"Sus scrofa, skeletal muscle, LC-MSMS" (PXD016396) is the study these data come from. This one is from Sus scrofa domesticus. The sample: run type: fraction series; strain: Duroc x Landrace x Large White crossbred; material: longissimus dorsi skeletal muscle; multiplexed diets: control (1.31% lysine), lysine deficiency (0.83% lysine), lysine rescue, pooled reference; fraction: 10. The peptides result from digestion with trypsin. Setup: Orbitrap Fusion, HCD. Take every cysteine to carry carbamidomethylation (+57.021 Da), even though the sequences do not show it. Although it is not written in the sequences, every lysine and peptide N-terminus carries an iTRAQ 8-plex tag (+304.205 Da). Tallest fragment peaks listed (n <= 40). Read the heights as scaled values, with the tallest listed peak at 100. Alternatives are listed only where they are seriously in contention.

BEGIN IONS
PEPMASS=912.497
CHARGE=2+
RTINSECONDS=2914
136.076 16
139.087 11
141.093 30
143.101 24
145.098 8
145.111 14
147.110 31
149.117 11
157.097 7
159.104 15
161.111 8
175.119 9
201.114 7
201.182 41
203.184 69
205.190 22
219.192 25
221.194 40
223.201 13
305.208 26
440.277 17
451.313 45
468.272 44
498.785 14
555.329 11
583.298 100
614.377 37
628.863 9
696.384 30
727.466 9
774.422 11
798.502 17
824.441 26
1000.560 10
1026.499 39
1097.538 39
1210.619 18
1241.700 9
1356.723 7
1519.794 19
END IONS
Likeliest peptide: YDLQSDAIYK
Match confidence: tentative, 50%
Lower-ranked matches: YDLQSDALYK (tentative, 50%)
The sequence fits with Ile and with Leu.
Marked peaks under the best match:
451.313  y1
614.377  y2
727.466  y3
798.502  y4
1000.560  y6
1241.700  y8
1356.723  y9
468.272  b1
583.298  b2
696.384  b3
824.441  b4
1026.499  b6
1097.538  b7
1210.619  b8
440.277  a1
136.076  immonium Y